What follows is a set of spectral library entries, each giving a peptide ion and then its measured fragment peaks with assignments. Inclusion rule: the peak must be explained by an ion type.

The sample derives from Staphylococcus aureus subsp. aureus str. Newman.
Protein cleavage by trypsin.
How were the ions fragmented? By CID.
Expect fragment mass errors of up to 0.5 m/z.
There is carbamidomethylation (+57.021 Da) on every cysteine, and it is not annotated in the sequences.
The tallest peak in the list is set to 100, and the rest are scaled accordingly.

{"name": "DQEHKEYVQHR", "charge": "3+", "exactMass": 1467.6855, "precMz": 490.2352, "peak_list": {"227.03": [21, "b2-NH3"],"244.08": [21, "b2"],"312.17": [18, "y2"],"351.70": [34, "y5++"],"384.17": [43, "b6++"],"440.17": [98, "y3"],"441.11": [32, "y3 M+1"],"452.09": [82, "y10+++"],"465.61": [22, "b7++"],"515.42": [32, "b8++"],"539.37": [63, "y4"],"548.78": [73, "y8++"],"604.54": [64, "y9-H2O++"],"613.37": [100, "y9++"],"677.37": [16, "y10++"],"702.48": [31, "y5"]}}
Confidence: confident, 99%

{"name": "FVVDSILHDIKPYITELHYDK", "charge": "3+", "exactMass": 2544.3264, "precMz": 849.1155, "peak_list": {"634.77": [24, "b11++"],"640.13": [58, "y10++"],"704.27": [20, "y11++"],"760.49": [31, "y12++"],"764.65": [35, "b13++"],"818.01": [18, "y13++"],"886.68": [25, "y14++"],"905.55": [17, "y7"],"942.98": [22, "y15++"],"1026.73": [36, "b9"],"1027.66": [21, "b9 M+1"],"1101.01": [50, "y18++"],"1139.71": [35, "b10"],"1140.81": [31, "b10 M+1"],"1150.56": [100, "y19++"],"1267.82": [18, "b11"],"1278.81": [42, "y10"],"1279.88": [23, "y10 M+1"],"1527.90": [17, "b13"]}}
Confidence: confident, 99%

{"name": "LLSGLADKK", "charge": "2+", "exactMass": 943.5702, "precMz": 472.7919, "peak_list": {"147.07": [4, "y1"],"199.15": [23, "a2"],"227.15": [13, "b2"],"275.21": [21, "y2"],"314.22": [3, "b3"],"359.79": [18, "y7++"],"371.26": [3, "b4"],"416.44": [17, "y8++"],"444.30": [4, "y4-NH3"],"461.30": [10, "y4"],"463.67": [43, "parent-H2O++"],"484.35": [3, "b5"],"555.48": [3, "b6"],"574.41": [2, "y5"],"631.53": [13, "y6"],"642.42": [4, "a7"],"652.46": [5, "b7-H2O"],"670.40": [24, "b7"],"671.44": [3, "b7 M+1"],"700.44": [6, "y7-H2O"],"718.46": [100, "y7"],"719.48": [15, "y7 M+1"],"831.61": [4, "y8"]}}
Confidence: confident, 99%

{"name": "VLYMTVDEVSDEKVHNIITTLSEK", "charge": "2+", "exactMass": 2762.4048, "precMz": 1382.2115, "peak_list": {"476.39": [12, "y4"],"577.52": [12, "y5"],"678.32": [16, "y6"],"707.40": [15, "b6"],"791.61": [15, "y7"],"904.69": [12, "y8"],"933.47": [17, "b8-H2O"],"951.48": [24, "b8"],"971.69": [50, "y17++"],"1018.65": [32, "y9"],"1019.63": [18, "y9 M+1"],"1032.49": [32, "b9-H2O"],"1137.69": [16, "b10 or y10-H2O"],"1155.69": [95, "y10"],"1156.88": [32, "y10 M+1"],"1254.76": [45, "y11"],"1255.82": [23, "y11 M+1"],"1511.91": [100, "y13"],"1512.92": [52, "y13 M+1"],"1590.79": [18, "b14-H2O"],"1608.78": [51, "b14"],"1609.84": [42, "b14 M+1"],"1626.97": [45, "y14"],"1628.04": [24, "y14 M+1"],"1695.85": [22, "y15-H2O"],"1697.04": [12, "y15-H2O M+1"],"1713.95": [58, "y15"],"1715.11": [43, "y15 M+1"],"1745.99": [27, "b15"],"1746.93": [14, "b15 M+1"],"1812.97": [40, "y16"],"1813.81": [18, "y16 M+1"],"1925.04": [11, "y17-NH3"],"1942.17": [17, "y17"],"1943.17": [24, "y17 M+1"],"1973.03": [21, "b17"],"1974.02": [18, "b17 M+1"]}}
Confidence: confident, 99%

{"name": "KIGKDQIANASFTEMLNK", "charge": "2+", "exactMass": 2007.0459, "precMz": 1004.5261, "peak_list": {"505.41": [31, "y4"],"524.44": [45, "b5-H2O"],"542.43": [23, "b5"],"735.56": [21, "y6"],"766.58": [20, "b7-NH3"],"783.61": [55, "b7"],"854.57": [39, "b8"],"882.59": [19, "y7"],"931.85": [94, "b17++ or y17-H2O++"],"940.90": [44, "y17++"],"952.60": [24, "y8-NH3"],"968.69": [32, "b9"],"969.57": [37, "y8"],"995.98": [58, "parent-H2O++"],"1039.73": [23, "b10"],"1040.60": [25, "y9"],"1154.58": [31, "y10"],"1155.64": [20, "y10 M+1"],"1225.79": [100, "y11"],"1273.71": [19, "b12"],"1338.85": [20, "y12"],"1449.82": [28, "y13-NH3"],"1466.86": [32, "y13"],"1467.89": [27, "y13 M+1"]}}
Confidence: confident, 99%